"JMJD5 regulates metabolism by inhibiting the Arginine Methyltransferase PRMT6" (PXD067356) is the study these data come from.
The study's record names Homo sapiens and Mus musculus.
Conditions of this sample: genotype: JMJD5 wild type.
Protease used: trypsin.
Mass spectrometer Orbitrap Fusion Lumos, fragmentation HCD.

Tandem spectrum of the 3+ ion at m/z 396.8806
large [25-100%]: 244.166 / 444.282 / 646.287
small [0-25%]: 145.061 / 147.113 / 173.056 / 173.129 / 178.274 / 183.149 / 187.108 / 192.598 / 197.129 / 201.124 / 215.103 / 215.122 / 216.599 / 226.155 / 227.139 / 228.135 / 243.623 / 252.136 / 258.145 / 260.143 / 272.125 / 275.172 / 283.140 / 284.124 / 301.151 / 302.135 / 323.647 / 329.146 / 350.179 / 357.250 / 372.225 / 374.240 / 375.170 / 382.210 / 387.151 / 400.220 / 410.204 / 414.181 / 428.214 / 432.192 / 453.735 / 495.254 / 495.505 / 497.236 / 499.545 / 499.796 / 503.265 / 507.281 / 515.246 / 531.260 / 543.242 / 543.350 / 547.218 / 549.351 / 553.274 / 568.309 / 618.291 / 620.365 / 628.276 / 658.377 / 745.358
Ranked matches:
1. MKGDVDVSLPK | 99%
Modified residues: none | Formula: C51H89N13O17S | Intensity explained: 79% | Bond coverage: 8 of 10 | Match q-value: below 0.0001 | Organism: Homo sapiens | Residues whose order the peaks leave open: M1-K2, G3-D4
Fragment assignments:
internal GD-CO: 145.061
y1: 147.113
internal GD: 173.056
internal SL-CO: 173.129
internal VS: 187.108
internal SL: 201.124
internal DV: 215.103
b4^2: 216.599
y2-H2O: 226.155
y2-NH3: 227.139
y2: 244.166
b2: 260.143
internal GDV: 272.125
internal DVS-H2O: 284.124
internal KGD: 301.151
internal DVS: 302.135
b6^2: 323.647
y3: 357.250
internal GDVD: 387.151
internal KGDV: 400.220
b4-H2O: 414.181
b4: 432.192
y4: 444.282
a5: 503.265
b5: 531.260
y5: 543.350
a6: 618.291
b6-H2O: 628.276
b6: 646.287
y6: 658.377
b7: 745.358